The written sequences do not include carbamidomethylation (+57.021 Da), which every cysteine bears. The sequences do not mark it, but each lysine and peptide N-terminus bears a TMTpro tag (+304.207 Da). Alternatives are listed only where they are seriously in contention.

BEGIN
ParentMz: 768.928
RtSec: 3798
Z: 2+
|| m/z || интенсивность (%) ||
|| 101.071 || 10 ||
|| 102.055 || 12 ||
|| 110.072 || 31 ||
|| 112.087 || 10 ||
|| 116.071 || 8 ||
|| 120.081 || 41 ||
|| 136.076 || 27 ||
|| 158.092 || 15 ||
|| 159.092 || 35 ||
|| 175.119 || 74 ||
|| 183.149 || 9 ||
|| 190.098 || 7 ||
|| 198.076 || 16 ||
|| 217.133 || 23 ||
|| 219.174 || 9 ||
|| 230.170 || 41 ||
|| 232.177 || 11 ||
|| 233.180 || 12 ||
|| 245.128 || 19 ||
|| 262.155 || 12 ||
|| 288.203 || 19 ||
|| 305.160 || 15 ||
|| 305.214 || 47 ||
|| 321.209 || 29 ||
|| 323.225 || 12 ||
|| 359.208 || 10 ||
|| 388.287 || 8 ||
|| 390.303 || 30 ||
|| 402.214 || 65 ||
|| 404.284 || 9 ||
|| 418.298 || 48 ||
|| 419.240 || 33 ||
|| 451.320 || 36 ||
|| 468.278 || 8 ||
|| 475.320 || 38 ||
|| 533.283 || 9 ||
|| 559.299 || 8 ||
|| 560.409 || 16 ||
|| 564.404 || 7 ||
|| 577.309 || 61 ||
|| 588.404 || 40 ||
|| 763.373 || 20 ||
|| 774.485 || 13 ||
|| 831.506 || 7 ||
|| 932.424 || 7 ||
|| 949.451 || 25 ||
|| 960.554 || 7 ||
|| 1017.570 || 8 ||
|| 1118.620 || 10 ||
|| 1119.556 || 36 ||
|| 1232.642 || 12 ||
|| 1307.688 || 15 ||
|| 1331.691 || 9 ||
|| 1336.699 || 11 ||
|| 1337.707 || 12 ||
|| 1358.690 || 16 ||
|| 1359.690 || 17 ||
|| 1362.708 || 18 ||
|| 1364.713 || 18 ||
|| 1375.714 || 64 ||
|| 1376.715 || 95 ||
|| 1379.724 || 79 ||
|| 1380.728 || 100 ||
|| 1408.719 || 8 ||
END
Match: LGIWGEGTPFR
How sure: firm
Chemical formula: C66[13C]7H110N16[15N]2O18; Monoisotopic mass: 1535.8421 Da; Bonds covered: 9 of 10; Residues whose order the peaks leave open: P9-F10
Peak assignments: 102.055 -> imm. E, 112.087 -> imm. R-NH3, 120.081 -> imm. F, 158.092 -> y1-NH3, 159.092 -> imm. W, 175.119 -> y1, 217.133 -> PF-CO internal, 245.128 -> PF internal, 305.160 -> y2-NH3, 305.214 -> intact tag, 390.303 -> a1, 402.214 -> y3-NH3, 418.298 -> b1, 419.240 -> y3, 475.320 -> b2, 559.299 -> y5-H2O, 560.409 -> a3, 577.309 -> y5, 588.404 -> b3, 763.373 -> y7, 774.485 -> b4, 831.506 -> b5, 932.424 -> y8-NH3, 949.451 -> y8, 960.554 -> b6, 1017.570 -> b7, 1118.620 -> b8, 1119.556 -> y10

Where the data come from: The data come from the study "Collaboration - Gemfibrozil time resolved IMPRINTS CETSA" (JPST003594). The sample originates from Homo sapiens. Experimental condition: strain: PC3; fraction: 18. Cleavage enzyme: trypsin. Acquisition: HCD on Q Exactive.